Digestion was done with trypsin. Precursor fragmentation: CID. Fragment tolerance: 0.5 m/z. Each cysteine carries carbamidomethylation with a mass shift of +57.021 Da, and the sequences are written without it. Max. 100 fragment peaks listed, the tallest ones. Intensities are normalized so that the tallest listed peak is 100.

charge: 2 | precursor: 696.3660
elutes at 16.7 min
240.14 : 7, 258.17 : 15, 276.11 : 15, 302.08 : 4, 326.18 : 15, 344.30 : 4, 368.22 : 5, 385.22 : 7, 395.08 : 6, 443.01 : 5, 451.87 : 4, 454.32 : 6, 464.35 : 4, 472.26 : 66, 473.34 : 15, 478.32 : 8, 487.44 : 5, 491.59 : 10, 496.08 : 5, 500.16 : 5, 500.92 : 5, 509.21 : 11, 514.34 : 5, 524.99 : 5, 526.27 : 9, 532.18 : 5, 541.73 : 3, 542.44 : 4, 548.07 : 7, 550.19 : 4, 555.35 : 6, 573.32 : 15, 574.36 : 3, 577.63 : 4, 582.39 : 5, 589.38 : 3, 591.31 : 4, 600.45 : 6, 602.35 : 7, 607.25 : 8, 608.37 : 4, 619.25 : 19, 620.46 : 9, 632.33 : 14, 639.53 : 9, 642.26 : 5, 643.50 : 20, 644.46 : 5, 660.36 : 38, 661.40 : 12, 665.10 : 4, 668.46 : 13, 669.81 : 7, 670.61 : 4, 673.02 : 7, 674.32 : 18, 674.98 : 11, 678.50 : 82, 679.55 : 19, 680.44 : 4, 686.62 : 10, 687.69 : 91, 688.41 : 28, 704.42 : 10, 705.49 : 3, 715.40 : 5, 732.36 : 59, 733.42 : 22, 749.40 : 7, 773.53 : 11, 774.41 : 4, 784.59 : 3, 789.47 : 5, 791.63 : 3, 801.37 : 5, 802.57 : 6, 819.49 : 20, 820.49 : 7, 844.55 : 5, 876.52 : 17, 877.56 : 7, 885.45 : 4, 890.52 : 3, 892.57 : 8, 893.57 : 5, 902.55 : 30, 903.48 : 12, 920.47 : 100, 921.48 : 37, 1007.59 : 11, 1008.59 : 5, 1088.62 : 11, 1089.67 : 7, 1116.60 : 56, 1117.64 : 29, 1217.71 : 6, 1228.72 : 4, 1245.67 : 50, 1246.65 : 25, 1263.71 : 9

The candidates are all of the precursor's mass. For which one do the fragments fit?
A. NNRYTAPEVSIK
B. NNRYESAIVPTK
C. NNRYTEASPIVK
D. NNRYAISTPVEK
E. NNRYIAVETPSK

The answer is D. Matches (b and y ions) = 8 for A, 8 for B, 8 for C, 18 for D and 10 for E.

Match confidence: 99%
Assignments:
- 920.47: b8
- 687.69: precursor-H2O++
- 472.26: y4
- 732.36: b6
- 1116.60: b10
- 1245.67: b11
- 660.36: y6
- 921.48: b8 isotope
- 1117.64: b10 isotope
- 1246.65: b11 isotope
- 733.42: b6 isotope
- 819.49: b7
- 619.25: b5
- 473.34: y4 isotope
- 258.17: y2-H2O
- 276.11: y2
- 573.32: y5
- 661.40: y6 isotope
- 1088.62: a10
- 1007.59: y9
- 773.53: y7
- 509.21: b9++
- 704.42: a6
- 639.53: y11++
- 385.22: b3
- 820.49: b7 isotope
- 602.35: b5-NH3
- 555.35: y5-H2O
- 454.32: y4-H2O
- 801.37: b7-H2O
- 642.26: y6-H2O
- 368.22: b3-NH3
- 844.55: y8
- 715.40: b6-NH3
- 1008.59: y9 isotope
- 582.39: y10++
- 591.31: a5
- 774.41: y7 isotope
- 574.36: y5 isotope